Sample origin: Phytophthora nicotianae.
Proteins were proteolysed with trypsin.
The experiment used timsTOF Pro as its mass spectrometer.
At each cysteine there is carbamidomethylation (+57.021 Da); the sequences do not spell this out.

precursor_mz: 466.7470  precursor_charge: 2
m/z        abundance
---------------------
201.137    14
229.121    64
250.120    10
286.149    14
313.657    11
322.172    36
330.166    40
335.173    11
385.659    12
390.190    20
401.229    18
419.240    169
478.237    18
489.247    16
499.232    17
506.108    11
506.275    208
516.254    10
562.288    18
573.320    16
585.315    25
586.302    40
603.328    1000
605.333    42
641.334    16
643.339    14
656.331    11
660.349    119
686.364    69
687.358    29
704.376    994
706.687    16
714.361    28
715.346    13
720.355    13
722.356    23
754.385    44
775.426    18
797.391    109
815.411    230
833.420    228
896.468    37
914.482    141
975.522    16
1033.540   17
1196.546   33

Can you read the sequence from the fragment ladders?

The precursor sits at m/z 466.7470 with charge 2+, so the neutral mass is 931.479 Da.

Reading the y ions from the C-terminus, with water plus a proton (19.018) as the start:
y(n) 419.240: +400.222 = a gap, not read here
y(n) 506.275: +87.035 = S
y(n) 603.328: +97.053 = P
y(n) 704.376: +101.048 = T
y(n) 833.420: +129.044 = E
Remaining mass between the last y ion and MH+: 99.07 = V

We read the b series from the N-terminus, starting from a proton (1.007):
b2 229.121: +228.114 = a gap (could be D + L/I, or E + V, in either order)
b3 330.166: +101.045 = T

These steps get as far as VETPS[400.222 Da], leaving the gaps open.

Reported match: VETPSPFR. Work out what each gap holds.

PFR accounts for the 400.222 gap (calc. 400.222).
The whole peptide comes to 931.476 Da, against 931.479 measured.

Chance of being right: 0.99
Peak identities: y3+ +PFR = 419.240 | y4+ +S = 506.275 | y5+ +P = 603.328 | y6+ +T = 704.376 | y7+ +E = 833.420 | b2+ +VE = 229.121 | b3+ +T = 330.166 | y3-H2O+ = 401.229 | y4-NH3+ = 489.247 | y5-H2O+ = 585.315 | y5-NH3+ = 586.302 | y6-H2O+ = 686.364 | y7-H2O+ = 815.411